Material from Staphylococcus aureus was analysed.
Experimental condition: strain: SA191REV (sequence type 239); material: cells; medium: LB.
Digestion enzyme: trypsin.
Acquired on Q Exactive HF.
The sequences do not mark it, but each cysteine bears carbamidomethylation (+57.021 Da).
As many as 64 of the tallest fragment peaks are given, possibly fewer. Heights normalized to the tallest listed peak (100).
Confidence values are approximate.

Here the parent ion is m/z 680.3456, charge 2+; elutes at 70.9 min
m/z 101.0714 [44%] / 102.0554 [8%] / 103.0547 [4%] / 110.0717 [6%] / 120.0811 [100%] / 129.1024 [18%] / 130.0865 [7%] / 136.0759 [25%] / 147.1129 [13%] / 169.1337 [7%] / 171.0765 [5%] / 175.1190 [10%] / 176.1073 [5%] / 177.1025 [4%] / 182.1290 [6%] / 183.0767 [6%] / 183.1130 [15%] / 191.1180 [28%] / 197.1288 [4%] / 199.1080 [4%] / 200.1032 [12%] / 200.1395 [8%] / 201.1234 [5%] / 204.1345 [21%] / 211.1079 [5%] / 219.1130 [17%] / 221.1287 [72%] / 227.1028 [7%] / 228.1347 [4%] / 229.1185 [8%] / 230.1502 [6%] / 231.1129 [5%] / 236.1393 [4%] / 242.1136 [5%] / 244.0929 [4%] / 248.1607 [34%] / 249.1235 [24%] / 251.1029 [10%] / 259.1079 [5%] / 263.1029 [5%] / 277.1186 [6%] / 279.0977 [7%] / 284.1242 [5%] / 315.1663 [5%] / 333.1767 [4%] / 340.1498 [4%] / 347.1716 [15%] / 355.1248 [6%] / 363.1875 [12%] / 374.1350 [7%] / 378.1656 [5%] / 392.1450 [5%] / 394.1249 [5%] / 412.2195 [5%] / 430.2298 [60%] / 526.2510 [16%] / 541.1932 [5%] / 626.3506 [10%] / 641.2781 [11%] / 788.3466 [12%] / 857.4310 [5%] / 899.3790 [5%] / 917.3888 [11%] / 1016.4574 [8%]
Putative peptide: TFEAGDLPVPEGK
Match confidence: 0.99
Lower-ranked matches: none in contention
Share of listed intensity explained: 51% | Cleavages seen: 7 of 12 | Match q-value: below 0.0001 | Residues whose order the peaks leave open: T1-F2, A4-L7, P8-V9
Explained peaks: immonium E 102.06; immonium F 120.08; y1-H2O 129.10; y1-NH3 130.09; y1 147.11; internal PV-CO 169.13; internal PV 197.13; internal PE-CO 199.11; internal DL-CO 201.12; y2 204.13; a2 221.13; internal PE 227.10; internal DL 229.12; b2-H2O 231.11; internal AGD 244.09; b2 249.12; internal FE-H2O 259.11; internal FE 277.12; internal PEG 284.12; y3-H2O 315.17; y3 333.18; b3 378.17; y4-H2O 412.22; y4 430.23; y6 626.35